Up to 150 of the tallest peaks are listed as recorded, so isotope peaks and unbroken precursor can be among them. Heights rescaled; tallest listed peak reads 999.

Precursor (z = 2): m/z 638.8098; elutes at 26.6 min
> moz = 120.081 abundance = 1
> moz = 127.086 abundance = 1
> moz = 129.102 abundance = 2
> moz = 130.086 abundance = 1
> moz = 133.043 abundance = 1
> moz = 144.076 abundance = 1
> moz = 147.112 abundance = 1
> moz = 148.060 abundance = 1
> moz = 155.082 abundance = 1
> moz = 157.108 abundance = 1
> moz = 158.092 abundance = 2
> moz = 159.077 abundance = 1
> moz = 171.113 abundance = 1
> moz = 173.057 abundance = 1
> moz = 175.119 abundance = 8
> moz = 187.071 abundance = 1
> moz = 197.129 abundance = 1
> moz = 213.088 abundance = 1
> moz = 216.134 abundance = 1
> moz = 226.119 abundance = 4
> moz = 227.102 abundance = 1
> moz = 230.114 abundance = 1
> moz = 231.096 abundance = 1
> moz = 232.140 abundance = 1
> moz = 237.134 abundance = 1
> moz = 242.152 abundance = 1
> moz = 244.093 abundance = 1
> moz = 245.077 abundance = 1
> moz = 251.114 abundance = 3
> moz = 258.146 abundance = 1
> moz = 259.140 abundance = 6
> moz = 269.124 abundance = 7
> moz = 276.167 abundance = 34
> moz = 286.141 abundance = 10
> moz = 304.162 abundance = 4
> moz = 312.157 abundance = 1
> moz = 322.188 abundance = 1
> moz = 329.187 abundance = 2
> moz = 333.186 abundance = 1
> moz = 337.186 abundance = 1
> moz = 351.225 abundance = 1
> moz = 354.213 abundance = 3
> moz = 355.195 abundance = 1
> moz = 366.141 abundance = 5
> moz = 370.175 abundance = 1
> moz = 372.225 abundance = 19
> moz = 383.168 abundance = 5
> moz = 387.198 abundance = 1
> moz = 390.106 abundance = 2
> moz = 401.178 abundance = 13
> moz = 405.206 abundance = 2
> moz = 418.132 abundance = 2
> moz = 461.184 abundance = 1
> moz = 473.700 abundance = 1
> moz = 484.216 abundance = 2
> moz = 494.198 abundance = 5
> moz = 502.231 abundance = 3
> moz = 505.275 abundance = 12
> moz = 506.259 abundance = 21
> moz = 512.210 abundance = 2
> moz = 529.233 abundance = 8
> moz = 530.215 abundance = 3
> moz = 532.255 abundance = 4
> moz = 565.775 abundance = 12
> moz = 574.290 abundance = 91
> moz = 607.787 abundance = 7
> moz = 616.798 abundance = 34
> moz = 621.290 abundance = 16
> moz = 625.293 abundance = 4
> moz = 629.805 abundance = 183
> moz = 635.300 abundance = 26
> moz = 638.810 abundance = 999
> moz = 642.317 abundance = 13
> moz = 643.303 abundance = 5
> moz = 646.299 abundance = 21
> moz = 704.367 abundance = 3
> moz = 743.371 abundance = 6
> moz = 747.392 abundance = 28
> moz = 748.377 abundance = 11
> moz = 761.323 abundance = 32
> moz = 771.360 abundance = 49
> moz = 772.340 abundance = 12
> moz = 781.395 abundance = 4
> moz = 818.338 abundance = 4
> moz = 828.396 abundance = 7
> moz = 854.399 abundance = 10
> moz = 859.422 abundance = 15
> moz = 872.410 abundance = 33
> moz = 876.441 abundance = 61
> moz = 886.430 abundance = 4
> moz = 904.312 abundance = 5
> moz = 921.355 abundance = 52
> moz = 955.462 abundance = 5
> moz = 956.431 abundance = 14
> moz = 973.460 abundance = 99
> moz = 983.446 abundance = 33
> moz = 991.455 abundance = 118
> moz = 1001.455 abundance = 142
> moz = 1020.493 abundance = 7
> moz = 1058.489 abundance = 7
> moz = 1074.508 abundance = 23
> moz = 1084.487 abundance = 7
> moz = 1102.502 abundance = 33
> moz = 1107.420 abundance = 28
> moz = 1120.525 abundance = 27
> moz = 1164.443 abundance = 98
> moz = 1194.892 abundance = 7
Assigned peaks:
precursor(2+)	638.810
precursor-H2O(2+)	629.805
b8	1001.455
y8-H2O	973.460
y9(2+)	574.290
y7	876.441
b6	771.360
y2	276.167
b7	872.410
b9	1102.502
b8-H2O	983.446
y5	635.300
a9	1074.508
y4	506.259
y7-NH3	859.422
b3	401.178
b5	642.317
y9-NH3(2+)	565.775
y6	748.377
b7-H2O	854.399
b4	529.233
y1	175.119
b9-H2O	1084.487
b2-NH3	269.124
y2-NH3	259.140
a6	743.371
b3-H2O	383.168
b5-NH3	625.293
y1-NH3	158.092
b4-NH3	512.210
y3	405.206
y3-H2O	387.198
int. DQ	244.093
int. ET-H2O	213.088
int. QL	242.152
int. ET	231.096
y1-H2O	157.108
Match: ERDQLETQ(+0.98)TR
Probability correct: 0.99
Other possibilities: none found
Mods: deamidation on Q8 | Molecular formula: C50H85N17O22 | Theoretical neutral mass: 1275.6055 Da | Precursor error: -0.4 ppm | Species: Homo sapiens | Measured neutral mass: 1275.605 Da

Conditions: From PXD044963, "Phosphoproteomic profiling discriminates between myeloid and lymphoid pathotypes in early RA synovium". Organism: Homo sapiens. Sample details: material: synovial tissue biopsy; clinical group: rheumatoid arthritis, myeloid pathotype; treatment: none (treatment-naive); extract: total proteome. Proteins were cut into peptides with trypsin. Instrument used: Q Exactive.